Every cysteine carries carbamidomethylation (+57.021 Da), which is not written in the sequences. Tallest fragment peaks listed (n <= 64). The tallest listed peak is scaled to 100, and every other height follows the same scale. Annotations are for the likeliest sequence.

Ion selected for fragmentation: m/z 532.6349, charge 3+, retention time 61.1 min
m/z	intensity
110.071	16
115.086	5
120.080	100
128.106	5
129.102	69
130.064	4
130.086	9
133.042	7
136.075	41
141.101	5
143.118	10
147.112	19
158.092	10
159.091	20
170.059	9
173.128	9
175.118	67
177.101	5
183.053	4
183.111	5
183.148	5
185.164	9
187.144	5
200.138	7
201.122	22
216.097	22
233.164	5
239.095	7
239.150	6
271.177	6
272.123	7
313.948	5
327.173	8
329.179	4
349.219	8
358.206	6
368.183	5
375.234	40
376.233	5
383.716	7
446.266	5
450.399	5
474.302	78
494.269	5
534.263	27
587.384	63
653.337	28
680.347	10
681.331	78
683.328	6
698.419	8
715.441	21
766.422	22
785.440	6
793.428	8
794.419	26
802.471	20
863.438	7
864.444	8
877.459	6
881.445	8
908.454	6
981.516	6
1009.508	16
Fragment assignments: 175.12 (y(1)), 375.23 (y(3)), 474.30 (y(4)), 587.38 (y(5)), 715.44 (y(6)), 802.47 (y(7)), 534.26 (b(4)), 681.33 (b(5)), 794.42 (b(6)), 881.45 (b(7)), 1009.51 (b(8)), 158.09 (y(1)-NH3), 271.18 (y(2)-NH3), 358.21 (y(3)-NH3), 698.42 (y(6)-NH3), 349.22 (y(6)-H2O++), 785.44 (y(7)-NH3), 239.15 (b(2)-NH3), 120.08 (b(2)-NH3++), 177.10 (b(3)-H2O++), 863.44 (b(7)-H2O), 653.34 (a(5)), 766.42 (a(6)), 173.13 (internal LS-CO), 183.11 (internal LS-H2O), 201.12 (internal LS), 216.10 (internal SQ), 329.18 (internal LSQ), 136.08 (Imm-Y)
Rank 1: VRDYFLSQLVSLR
Estimated probability: 99%
Next best: nothing close
Precursor mass error: -0.2 ppm; Explained intensity: 70%; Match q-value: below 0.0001; From protein: Vacuolar protein sorting-associated protein 52 homolog (PTTT1_LOCUS21050, A0A8J9SV90); Residues: 167-179; Taxon: Phaeodactylum tricornutum; Observed mass: 1594.883 Da

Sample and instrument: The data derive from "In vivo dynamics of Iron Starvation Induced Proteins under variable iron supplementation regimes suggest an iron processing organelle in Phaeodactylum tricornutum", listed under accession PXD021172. Sample source (organism): Phaeodactylum tricornutum. Recorded for this sample: material: cells. Proteolysis was carried out with trypsin. The instrument in this experiment was Q Exactive Plus.